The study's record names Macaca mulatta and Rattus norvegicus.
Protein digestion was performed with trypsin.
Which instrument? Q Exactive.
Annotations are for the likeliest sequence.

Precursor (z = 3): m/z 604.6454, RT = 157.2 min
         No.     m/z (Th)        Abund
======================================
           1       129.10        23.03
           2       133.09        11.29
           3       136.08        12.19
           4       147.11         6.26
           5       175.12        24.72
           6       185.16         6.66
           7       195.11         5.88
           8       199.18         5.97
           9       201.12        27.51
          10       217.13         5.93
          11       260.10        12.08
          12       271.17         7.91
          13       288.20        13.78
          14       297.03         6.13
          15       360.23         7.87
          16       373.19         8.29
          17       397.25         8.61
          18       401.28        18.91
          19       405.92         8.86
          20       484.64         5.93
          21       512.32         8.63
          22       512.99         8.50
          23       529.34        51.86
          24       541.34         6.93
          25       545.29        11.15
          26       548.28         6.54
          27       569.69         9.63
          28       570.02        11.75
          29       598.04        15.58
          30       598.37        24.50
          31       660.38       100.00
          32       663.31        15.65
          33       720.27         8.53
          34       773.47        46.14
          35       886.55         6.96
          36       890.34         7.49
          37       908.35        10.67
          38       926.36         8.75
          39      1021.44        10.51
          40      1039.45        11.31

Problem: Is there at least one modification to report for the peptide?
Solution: No, none to report.

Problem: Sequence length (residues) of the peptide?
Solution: It has 15 residues.

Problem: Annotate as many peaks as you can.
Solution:
m/z 175.12: y(1)
m/z 288.20: y(2)
m/z 401.28: y(3)
m/z 529.34: y(4)
m/z 660.38: y(5)
m/z 773.47: y(6)
m/z 886.55: y(7)
m/z 926.36: b(8)
m/z 1039.45: b(9)
m/z 271.17: y(2)-NH3
m/z 512.32: y(4)-NH3
m/z 720.27: b(6)-H2O
m/z 908.35: b(8)-H2O
m/z 1021.44: b(9)-H2O
m/z 260.10: internal-MQ
m/z 373.19: internal-IMQ
m/z 136.08: immonium Y

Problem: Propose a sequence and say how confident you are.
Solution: EDSYKDSTLIMQLLR - confident

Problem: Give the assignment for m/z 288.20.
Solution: Identity of m/z 288.20: y(2) - the last 2 residues (LR), charge 1+.